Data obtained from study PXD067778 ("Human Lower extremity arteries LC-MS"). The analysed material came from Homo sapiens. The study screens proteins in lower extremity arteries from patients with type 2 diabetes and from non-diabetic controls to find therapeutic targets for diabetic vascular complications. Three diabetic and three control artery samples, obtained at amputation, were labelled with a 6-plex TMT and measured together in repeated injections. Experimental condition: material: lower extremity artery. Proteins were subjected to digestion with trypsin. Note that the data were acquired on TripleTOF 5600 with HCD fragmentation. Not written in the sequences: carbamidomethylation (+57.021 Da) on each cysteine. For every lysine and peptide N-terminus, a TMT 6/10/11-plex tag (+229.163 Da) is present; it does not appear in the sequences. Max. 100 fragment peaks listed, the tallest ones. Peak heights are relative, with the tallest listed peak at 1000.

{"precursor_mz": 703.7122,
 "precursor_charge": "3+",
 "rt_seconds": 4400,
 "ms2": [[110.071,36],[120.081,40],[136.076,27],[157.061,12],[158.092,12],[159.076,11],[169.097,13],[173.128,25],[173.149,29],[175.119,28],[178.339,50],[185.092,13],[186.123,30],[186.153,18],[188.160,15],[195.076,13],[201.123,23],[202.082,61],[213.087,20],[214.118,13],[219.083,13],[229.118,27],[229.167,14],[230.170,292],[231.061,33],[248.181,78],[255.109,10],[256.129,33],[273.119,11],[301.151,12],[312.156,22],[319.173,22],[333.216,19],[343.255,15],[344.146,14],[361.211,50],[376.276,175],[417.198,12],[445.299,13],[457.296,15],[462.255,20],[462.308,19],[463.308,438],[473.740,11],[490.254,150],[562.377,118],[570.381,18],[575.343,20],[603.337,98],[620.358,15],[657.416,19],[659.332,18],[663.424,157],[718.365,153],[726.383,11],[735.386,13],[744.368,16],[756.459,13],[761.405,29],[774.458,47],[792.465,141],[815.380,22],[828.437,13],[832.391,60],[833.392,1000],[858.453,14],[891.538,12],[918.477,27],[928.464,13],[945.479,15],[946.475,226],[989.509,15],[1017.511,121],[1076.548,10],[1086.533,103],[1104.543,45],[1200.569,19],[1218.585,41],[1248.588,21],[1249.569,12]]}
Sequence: MEIDDLASNVETVSK
Conf.: 99%
Modified residues: only the fixed ones
Molecular formula: C84[13C]8H155N19[15N]2O32S
Calculated monoisotopic mass: 2108.1077 Da
Error: +3.4 ppm
Cleavages seen: 14 of 14
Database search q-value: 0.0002
Protein: Myosin-2 (MYH2, Q9UKX2)
Position in protein: 1232-1246
Species: Homo sapiens
Measured neutral mass: 2108.115 Da
Residues the ladder does not order: none
Ion assignments: internal-AS at 159.076; internal-TV-28 at 173.128; internal-NV-28 at 186.123; internal-TV at 201.123; internal-SN at 202.082; internal-NV at 214.118; internal-ID at 229.118; tag ion at 230.170; internal-DD at 231.061; internal-ASN-18 at 255.109; internal-ASN at 273.119; internal-SNV at 301.151; a1 at 333.216; internal-IDD at 344.146; b1 at 361.211; y1 at 376.276; internal-ETVS at 417.198; y2-18 at 445.299; a2 at 462.255; y2 at 463.308; b2 at 490.254; y3 at 562.377; a3 at 575.343; b3 at 603.337; y4 at 663.424; b4 at 718.365; y5-18 at 774.458; y5 at 792.465; b5-18 at 815.380; b5 at 833.392; y6 at 891.538; a6 at 918.477; b6-18 at 928.464; b6 at 946.475; b7 at 1017.511; a8 at 1076.548; b8-18 at 1086.533; b8 at 1104.543; b9-18 at 1200.569; b9 at 1218.585